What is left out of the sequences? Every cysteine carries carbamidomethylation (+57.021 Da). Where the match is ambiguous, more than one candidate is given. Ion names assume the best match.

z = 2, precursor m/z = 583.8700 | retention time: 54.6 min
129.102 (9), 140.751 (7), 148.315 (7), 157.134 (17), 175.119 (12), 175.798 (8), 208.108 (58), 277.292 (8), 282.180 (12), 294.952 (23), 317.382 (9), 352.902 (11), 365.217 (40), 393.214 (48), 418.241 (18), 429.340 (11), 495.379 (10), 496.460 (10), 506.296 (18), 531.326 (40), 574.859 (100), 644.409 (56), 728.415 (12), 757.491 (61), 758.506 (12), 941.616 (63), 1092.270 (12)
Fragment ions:
| m/z | ion |
|---|---|
| 175.119 | y1 |
| 418.241 | y4 |
| 531.326 | y5 |
| 644.409 | y6 |
| 757.491 | y7 |
| 941.616 | y9 |
| 208.108 | b2-H2O |
| 393.214 | b4-NH3 |
| 506.296 | b5-NH3 |
| 574.859 | precursor-H2O 2+ |
| 282.180 | internal-PAI |
Likeliest peptide: QPAILLLTAAR
Chance of being right: 90%
PTMs: none | Calculated mass: 1165.7183 Da | Matched intensity: 70% | Cleavages seen: 6 of 10 | Protein: Torsin-1A-interacting protein 1 (TOR1AIP1, Q5JTV8) | Species: Homo sapiens | Observed mass: 1165.725 Da | Order not shown by the fragments: Q1-P2, A3-I4, T8-A10

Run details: The sample was taken from Homo sapiens. The peptide ions were fragmented by HCD.